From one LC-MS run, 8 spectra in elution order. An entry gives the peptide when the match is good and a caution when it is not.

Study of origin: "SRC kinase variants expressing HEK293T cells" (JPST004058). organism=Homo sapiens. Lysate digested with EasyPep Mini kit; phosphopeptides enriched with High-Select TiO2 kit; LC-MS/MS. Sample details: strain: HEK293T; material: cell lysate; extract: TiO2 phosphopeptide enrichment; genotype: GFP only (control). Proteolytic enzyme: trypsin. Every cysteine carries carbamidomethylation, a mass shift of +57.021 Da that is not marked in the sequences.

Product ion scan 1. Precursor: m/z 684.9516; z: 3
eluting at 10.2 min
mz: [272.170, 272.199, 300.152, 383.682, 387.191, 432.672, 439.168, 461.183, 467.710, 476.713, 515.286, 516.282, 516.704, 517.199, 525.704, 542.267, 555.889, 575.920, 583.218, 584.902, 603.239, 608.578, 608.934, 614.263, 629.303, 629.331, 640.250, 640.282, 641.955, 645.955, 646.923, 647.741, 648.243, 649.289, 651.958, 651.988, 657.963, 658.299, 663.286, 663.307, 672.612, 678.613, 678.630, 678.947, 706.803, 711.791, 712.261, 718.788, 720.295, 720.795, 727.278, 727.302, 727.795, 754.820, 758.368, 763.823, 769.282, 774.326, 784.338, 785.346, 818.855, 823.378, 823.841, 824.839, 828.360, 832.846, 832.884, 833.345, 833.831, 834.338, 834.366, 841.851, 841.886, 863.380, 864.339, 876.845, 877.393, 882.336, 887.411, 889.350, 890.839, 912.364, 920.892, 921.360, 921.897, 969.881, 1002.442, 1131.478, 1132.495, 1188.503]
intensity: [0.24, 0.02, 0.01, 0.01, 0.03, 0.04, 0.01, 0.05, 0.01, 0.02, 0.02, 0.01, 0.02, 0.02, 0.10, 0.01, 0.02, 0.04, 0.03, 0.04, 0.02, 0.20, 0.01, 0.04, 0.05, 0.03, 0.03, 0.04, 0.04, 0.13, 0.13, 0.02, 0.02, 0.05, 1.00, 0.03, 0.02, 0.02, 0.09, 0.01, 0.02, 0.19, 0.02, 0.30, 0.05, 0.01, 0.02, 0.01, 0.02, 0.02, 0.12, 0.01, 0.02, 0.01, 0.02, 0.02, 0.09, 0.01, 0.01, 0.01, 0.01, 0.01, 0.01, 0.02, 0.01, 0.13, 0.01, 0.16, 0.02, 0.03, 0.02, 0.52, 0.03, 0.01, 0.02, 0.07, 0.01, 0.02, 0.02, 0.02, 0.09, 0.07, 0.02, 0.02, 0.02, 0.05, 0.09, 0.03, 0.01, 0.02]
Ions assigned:
ion	m/z
y(2) +PR	272.170
y(5) +NS(+79.97)S	640.250
y(6) +S	727.278
y(7) +H	864.339
y(7)++	432.672
y(8) +G	921.360
y(8)++	461.183
y(9)++ +E	525.704
y(10)++ +D	583.218
y(11)++ +E	647.741
y(12)++ +E	712.261
y(13)++ +N	769.282
y(15)++ +SK	876.845
y(15)+++	584.902
y(16)++ +A	912.364
y(16)+++	608.578
y(17)++ +D	969.881
y(17)+++	646.923
b(3) +IDA	300.152
b(4) +S	387.191
b(5) +K	515.286
b(6) +N	629.331
b(7) +E	758.368
b(8) +E	887.411
b(9) +D	1002.442
b(10) +E	1131.478
b(11) +G	1188.503
b(12)++ +H	663.286
b(13)++ +S	706.803
b(14)++ +N	763.823
b(16)++ +S(+79.97)S	890.839
y(5)-H3PO4	542.267
y(6)-H3PO4	629.303
y(7)-H3PO4++	383.682
y(8)-H3PO4	823.378
y(9)-H3PO4++	476.713
y(9)-H2O++	516.704
y(13)-H3PO4++	720.295
y(14)-H3PO4++	784.338
y(16)-H3PO4++	863.380
y(17)-H3PO4++	920.892
b(14)-H2O++	754.820
b(16)-H3PO4++	841.851
precursor-H3PO4+++	651.958
precursor-H2O+++	678.613
precursor-NH3+++	678.947
y(11)++ iso1	648.243
y(13)-H3PO4++ iso1	720.795
Rank 1: IDASKNEEDEGHSNS(+79.97)SPR as its M+1 isotope (strong, 90%)

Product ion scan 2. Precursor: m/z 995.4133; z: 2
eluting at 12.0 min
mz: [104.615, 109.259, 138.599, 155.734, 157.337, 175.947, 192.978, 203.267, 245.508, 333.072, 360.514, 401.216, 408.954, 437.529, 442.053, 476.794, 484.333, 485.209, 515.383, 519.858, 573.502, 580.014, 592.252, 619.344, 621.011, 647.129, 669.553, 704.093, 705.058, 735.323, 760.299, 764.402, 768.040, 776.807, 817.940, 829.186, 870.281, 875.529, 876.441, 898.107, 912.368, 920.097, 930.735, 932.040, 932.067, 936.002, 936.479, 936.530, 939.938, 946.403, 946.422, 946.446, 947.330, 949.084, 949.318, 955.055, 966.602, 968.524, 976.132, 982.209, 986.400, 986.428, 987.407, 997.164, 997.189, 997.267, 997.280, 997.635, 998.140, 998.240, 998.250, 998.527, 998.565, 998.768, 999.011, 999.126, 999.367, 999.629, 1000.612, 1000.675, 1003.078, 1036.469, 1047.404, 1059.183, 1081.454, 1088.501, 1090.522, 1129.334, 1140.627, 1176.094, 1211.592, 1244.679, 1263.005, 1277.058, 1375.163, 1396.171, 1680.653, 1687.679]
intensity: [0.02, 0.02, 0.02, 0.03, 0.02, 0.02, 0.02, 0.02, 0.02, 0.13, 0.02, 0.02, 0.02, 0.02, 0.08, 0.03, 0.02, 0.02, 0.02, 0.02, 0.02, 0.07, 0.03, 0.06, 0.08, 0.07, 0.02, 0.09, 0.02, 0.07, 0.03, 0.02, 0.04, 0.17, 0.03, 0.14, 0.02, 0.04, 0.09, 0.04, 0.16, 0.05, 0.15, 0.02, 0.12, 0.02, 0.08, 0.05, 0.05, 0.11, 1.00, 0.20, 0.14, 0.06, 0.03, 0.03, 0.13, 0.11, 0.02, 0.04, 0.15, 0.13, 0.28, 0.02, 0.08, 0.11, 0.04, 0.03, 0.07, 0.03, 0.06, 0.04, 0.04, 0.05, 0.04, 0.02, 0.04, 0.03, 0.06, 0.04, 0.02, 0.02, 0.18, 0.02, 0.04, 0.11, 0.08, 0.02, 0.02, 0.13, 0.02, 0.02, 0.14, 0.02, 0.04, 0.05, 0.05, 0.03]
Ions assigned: none made
Rank 1: no confident match

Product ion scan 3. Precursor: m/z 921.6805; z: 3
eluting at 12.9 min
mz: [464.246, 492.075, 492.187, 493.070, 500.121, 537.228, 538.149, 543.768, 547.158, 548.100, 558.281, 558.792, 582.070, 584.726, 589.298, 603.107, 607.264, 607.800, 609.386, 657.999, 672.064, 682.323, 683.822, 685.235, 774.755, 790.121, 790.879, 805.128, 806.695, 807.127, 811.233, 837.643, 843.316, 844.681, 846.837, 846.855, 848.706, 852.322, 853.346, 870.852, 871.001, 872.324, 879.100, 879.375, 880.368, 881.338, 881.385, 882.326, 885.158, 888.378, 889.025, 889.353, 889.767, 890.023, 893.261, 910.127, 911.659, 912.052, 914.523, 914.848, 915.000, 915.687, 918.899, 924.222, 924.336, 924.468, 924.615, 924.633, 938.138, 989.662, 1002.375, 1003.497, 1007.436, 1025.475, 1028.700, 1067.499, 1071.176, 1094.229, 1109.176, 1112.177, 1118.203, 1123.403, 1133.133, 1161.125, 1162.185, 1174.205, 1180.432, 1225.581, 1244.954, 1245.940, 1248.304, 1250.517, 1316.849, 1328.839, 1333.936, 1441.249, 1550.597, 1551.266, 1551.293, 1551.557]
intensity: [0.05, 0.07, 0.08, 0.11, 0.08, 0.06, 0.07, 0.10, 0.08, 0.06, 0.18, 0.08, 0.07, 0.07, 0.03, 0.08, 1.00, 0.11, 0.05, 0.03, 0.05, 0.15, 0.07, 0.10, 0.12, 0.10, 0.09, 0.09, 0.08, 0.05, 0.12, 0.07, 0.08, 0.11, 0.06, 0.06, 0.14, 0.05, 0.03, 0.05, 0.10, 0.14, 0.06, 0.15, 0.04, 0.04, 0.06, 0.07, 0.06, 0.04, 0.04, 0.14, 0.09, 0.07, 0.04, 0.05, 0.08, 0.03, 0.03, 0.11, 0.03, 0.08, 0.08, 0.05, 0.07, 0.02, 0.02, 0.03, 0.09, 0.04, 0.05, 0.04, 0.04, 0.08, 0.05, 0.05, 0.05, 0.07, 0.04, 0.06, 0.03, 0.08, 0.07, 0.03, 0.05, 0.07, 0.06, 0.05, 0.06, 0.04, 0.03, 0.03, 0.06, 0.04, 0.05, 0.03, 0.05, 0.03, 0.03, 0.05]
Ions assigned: none made
Rank 1: no confident match

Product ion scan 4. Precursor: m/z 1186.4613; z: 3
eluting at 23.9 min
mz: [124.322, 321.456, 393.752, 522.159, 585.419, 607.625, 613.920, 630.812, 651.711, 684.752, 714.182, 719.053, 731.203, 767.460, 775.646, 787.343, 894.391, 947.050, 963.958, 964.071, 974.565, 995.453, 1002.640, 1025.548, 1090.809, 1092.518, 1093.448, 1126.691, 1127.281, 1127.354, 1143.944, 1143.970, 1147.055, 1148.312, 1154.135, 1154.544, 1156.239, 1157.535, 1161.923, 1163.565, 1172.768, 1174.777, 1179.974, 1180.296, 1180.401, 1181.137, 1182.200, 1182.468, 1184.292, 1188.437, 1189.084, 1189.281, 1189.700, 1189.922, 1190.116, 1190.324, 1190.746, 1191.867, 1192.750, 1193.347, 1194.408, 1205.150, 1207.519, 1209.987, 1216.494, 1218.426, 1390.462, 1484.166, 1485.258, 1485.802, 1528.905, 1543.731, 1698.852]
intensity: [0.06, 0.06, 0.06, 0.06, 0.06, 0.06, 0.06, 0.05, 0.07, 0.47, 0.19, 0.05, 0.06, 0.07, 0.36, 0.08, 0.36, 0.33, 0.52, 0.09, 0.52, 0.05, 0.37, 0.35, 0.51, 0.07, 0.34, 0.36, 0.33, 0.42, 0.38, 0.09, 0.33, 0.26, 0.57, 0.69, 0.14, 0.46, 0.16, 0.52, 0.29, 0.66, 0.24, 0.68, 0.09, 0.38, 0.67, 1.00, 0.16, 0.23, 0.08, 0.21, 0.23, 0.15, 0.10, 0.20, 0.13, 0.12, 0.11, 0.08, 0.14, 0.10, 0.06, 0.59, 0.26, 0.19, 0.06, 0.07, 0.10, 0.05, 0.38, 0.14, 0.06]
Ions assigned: none made
Rank 1: unassigned

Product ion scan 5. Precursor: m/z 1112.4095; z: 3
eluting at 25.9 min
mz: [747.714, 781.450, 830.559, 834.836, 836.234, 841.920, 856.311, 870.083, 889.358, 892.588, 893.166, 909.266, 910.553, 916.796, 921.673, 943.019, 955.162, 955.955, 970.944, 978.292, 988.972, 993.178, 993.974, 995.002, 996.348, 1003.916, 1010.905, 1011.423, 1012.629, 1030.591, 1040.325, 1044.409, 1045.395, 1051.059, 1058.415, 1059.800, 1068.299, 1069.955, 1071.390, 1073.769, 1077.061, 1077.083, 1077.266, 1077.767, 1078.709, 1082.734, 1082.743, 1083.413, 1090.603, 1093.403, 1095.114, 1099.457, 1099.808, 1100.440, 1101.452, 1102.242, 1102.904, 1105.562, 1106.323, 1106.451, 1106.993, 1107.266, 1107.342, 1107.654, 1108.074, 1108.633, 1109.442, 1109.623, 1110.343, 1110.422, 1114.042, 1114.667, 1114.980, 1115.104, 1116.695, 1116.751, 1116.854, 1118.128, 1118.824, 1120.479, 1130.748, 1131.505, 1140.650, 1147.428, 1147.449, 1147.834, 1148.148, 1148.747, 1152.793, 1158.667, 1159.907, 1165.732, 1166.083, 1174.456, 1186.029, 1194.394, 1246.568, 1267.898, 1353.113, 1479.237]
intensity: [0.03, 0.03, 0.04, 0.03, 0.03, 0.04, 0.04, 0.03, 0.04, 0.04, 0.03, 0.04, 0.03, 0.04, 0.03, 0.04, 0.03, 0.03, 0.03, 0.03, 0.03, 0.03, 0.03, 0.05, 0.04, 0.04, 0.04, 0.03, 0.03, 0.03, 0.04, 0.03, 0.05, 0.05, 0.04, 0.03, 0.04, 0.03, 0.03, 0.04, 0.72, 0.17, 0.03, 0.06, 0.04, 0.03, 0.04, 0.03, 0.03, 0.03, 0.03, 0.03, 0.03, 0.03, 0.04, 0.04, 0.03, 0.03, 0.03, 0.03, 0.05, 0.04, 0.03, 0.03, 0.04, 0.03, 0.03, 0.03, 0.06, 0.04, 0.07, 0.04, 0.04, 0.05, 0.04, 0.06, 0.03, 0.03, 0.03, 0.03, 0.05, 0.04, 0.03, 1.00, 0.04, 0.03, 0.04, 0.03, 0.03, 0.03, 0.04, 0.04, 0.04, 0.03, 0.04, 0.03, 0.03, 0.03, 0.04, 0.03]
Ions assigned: none made
Rank 1: no reliable match

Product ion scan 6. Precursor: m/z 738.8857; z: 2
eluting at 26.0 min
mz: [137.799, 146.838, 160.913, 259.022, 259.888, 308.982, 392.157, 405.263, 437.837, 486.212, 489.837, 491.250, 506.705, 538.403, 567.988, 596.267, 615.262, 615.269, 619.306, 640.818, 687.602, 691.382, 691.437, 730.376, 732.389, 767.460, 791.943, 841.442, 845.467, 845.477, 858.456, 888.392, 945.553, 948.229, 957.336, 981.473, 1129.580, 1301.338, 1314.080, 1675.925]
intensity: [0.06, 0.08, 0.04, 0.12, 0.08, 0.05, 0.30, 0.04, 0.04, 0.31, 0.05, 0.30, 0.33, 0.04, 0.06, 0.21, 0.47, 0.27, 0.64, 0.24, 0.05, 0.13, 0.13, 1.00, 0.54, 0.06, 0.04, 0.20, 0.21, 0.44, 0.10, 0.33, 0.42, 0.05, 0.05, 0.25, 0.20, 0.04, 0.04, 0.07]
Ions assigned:
ion	m/z
y(4)	491.250
y(5) +Q	619.306
y(6) +L	732.389
y(7) +L	845.477
b(8)	858.456
b(6)-NH3	615.262
b(8)-NH3	841.442
precursor-NH3++	730.376
Rank 1: QESTSVLLQQSEK (moderate, 70%)

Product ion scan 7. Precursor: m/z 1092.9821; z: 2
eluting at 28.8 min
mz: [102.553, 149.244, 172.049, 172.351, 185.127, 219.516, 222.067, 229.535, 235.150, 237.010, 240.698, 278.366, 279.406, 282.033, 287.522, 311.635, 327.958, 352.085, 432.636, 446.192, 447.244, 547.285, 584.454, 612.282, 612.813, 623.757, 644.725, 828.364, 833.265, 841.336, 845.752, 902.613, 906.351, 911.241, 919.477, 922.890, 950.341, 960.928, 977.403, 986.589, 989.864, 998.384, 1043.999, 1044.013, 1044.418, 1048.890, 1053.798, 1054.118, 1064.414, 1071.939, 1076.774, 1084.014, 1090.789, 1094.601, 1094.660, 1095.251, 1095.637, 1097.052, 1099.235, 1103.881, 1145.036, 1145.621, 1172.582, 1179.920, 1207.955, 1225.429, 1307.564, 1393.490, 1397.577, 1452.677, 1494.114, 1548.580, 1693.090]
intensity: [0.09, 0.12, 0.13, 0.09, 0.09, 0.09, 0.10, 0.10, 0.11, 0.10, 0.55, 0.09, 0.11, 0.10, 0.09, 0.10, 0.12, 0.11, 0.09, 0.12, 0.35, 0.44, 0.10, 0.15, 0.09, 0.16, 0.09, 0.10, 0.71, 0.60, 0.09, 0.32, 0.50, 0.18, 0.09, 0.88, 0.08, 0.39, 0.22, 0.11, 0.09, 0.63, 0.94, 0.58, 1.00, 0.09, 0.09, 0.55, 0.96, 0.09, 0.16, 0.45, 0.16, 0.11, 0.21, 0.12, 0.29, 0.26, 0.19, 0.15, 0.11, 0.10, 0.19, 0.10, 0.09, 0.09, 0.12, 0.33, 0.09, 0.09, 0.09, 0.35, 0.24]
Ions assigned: none made
Rank 1: none found

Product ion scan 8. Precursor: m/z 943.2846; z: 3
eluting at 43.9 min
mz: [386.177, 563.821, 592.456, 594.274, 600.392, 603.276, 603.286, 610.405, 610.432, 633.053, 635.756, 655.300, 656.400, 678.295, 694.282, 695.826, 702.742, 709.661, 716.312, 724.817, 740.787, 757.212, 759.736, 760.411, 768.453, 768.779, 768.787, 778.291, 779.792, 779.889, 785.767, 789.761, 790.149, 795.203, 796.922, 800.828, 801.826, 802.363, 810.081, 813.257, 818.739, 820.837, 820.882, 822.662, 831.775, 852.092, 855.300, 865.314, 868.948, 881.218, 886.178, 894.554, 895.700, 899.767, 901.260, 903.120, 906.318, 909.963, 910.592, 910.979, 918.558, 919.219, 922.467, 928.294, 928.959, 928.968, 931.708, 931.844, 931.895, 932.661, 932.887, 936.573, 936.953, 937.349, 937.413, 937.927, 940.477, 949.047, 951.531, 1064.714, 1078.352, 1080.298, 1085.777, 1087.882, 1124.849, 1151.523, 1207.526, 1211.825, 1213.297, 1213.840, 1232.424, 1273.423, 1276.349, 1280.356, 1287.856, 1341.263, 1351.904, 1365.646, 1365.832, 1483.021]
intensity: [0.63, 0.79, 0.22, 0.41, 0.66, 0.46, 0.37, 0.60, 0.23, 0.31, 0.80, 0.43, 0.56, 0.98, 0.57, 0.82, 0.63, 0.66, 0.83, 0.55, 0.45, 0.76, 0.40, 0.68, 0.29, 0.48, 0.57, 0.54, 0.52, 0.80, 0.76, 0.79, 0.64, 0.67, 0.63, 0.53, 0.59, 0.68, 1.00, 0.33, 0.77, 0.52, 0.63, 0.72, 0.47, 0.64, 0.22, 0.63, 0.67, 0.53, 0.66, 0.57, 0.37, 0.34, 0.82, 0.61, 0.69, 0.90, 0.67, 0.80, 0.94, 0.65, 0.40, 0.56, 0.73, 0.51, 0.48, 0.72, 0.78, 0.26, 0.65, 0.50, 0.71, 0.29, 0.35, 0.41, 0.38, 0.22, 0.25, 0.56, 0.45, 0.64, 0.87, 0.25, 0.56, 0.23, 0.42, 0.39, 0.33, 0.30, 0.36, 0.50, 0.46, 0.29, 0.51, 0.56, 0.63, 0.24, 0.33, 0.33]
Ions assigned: none made
Rank 1: no confident match